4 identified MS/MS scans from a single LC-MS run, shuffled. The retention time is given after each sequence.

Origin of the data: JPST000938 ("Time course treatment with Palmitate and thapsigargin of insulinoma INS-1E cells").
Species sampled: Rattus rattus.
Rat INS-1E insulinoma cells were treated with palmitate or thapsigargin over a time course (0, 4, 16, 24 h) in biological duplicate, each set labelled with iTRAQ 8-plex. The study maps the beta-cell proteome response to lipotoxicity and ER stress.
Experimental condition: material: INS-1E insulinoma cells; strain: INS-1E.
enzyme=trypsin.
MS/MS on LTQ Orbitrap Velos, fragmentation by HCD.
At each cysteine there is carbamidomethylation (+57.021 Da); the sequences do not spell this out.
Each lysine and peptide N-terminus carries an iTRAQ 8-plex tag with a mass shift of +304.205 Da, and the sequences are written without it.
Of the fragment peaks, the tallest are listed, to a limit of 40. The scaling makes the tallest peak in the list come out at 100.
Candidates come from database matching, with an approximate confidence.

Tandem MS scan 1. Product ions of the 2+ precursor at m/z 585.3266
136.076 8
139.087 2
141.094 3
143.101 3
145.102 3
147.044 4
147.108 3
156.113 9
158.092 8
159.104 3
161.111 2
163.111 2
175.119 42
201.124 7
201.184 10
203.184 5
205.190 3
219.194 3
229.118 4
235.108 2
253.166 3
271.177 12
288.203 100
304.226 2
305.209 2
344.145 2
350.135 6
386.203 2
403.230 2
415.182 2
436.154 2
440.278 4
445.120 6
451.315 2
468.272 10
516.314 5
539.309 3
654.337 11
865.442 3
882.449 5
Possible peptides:
1) YADIDIR 99%
Interpreted peaks:
136.076 8 immonium Y
139.087 2 none
141.094 3 none
143.101 3 none
145.102 3 none
147.044 4 none
147.108 3 none
156.113 9 none
158.092 8 y1-NH3
159.104 3 none
161.111 2 none
163.111 2 none
175.119 42 y1
201.124 7 int. DI-CO
201.184 10 none
203.184 5 none
205.190 3 none
219.194 3 none
229.118 4 int. DI
235.108 2 none
253.166 3 none
271.177 12 y2-NH3
288.203 100 y2
304.226 2 none
305.209 2 whole tag
344.145 2 int. DID
350.135 6 none
386.203 2 y3-NH3
403.230 2 y3
415.182 2 int. ADID
436.154 2 none
440.278 4 a1
445.120 6 none
451.315 2 none
468.272 10 b1
516.314 5 y4
539.309 3 b2
654.337 11 b3
865.442 3 none
882.449 5 b5
Elution time: 40.6 minutes

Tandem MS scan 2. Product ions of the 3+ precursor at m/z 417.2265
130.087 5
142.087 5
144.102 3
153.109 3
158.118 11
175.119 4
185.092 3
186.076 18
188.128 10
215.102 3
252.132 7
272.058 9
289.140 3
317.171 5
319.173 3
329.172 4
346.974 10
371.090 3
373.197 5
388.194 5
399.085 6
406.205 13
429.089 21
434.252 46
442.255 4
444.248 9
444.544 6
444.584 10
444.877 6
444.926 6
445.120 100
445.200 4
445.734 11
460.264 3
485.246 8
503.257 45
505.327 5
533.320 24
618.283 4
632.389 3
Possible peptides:
1) EVVDPSSGR 99%
Interpreted peaks:
130.087 5 none
142.087 5 none
144.102 3 none
153.109 3 none
158.118 11 none
175.119 4 y1
185.092 3 none
186.076 18 none
188.128 10 none
215.102 3 none
252.132 7 y5(2+)
272.058 9 none
289.140 3 none
317.171 5 none
319.173 3 y3
329.172 4 none
346.974 10 none
371.090 3 none
373.197 5 none
388.194 5 y4-H2O
399.085 6 none
406.205 13 y4
429.089 21 none
434.252 46 b1
442.255 4 none
444.248 9 none
444.544 6 none
444.584 10 none
444.877 6 none
444.926 6 none
445.120 100 none
445.200 4 none
445.734 11 none
460.264 3 none
485.246 8 y5-H2O
503.257 45 y5
505.327 5 a2
533.320 24 b2
618.283 4 y6
632.389 3 b3
Elution time: 14.6 minutes

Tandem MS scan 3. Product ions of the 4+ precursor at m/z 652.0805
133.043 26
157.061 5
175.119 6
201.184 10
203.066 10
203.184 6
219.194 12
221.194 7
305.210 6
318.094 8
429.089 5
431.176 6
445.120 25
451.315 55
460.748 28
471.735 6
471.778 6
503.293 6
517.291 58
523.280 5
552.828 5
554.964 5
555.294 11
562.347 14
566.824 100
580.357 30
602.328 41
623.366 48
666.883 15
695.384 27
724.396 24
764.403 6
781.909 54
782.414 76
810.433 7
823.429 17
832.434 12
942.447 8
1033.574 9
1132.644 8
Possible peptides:
1) REAVCIVLSDDTCSDEK 99%
Interpreted peaks:
133.043 26 immonium C(cam)
157.061 5 none
175.119 6 none
201.184 10 none
203.066 10 int. SD
203.184 6 none
219.194 12 none
221.194 7 none
305.210 6 whole tag
318.094 8 int. SDD
429.089 5 none
431.176 6 int. LSDD
445.120 25 none
451.315 55 y1
460.748 28 b5(2+)
471.735 6 none
471.778 6 none
503.293 6 none
517.291 58 b6(2+)
523.280 5 none
552.828 5 none
554.964 5 none
555.294 11 none
562.347 14 y2-H2O
566.824 100 b7(2+)
580.357 30 y2
602.328 41 none
623.366 48 b8(2+)
666.883 15 b9(2+)
695.384 27 y3
724.396 24 b10(2+)
764.403 6 y4-H2O
781.909 54 b11(2+)
782.414 76 y4
810.433 7 none
823.429 17 b12-H2O(2+)
832.434 12 b12(2+)
942.447 8 y5
1033.574 9 b6
1132.644 8 b7
Elution time: 45.0 minutes

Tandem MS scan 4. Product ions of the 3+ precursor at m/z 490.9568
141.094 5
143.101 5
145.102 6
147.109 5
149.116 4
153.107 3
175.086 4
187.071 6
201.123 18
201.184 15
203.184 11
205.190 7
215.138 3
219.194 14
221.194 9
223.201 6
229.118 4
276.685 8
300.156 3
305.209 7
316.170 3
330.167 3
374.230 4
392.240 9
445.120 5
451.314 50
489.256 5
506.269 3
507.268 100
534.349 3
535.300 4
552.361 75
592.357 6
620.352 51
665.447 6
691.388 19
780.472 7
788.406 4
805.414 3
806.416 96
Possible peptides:
1) SDLADITK 99%
Interpreted peaks:
141.094 5 none
143.101 5 none
145.102 6 none
147.109 5 none
149.116 4 none
153.107 3 none
175.086 4 none
187.071 6 int. AD
201.123 18 int. DL-CO
201.184 15 none
203.184 11 none
205.190 7 none
215.138 3 int. IT
219.194 14 none
221.194 9 none
223.201 6 none
229.118 4 int. DL
276.685 8 y2(2+)
300.156 3 int. DLA
305.209 7 whole tag
316.170 3 none
330.167 3 int. DIT
374.230 4 none
392.240 9 b1
445.120 5 none
451.314 50 y1
489.256 5 b2-H2O
506.269 3 none
507.268 100 b2
534.349 3 y2-H2O
535.300 4 none
552.361 75 y2
592.357 6 a3
620.352 51 b3
665.447 6 y3
691.388 19 b4
780.472 7 y4
788.406 4 b5-H2O
805.414 3 none
806.416 96 b5
Elution time: 39.2 minutes